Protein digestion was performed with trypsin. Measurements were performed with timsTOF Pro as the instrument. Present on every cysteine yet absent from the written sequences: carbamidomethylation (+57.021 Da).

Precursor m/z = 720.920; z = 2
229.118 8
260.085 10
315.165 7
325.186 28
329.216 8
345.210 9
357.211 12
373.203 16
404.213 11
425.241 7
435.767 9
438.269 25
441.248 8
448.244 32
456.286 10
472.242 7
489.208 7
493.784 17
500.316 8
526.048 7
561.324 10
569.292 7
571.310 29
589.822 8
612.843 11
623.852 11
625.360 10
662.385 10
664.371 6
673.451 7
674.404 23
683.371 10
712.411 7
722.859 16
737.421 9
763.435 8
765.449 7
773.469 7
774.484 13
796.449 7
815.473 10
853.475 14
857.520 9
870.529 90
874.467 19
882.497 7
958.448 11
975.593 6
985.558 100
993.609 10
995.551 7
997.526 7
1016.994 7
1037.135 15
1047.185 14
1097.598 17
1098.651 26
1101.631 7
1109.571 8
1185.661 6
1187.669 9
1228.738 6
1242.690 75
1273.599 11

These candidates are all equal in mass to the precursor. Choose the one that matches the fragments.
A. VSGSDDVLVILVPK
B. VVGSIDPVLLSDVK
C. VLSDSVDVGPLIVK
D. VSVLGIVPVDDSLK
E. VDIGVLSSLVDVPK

Pick B, VVGSIDPVLLSDVK. Matches (b and y ions) = 0 for A, 13 for B, 0 for C, 2 for D and 0 for E.

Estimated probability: 99%
Peak annotations:
internal ID	229.118
b4-H2O	325.186
internal VGSI	357.211
internal IDPV	425.241
y8++	435.767
b5-H2O	438.269
y4	448.244
b5	456.286
y5	561.324
b6	571.310
y12-H2O++	612.843
internal PVLLSD	625.360
y13-H2O++	662.385
y6	674.404
prec-NH3++	712.411
y7	773.469
y8	870.529
b10-H2O	975.593
y9	985.558
b10	993.609
y10	1098.651
y11	1185.661
y12	1242.690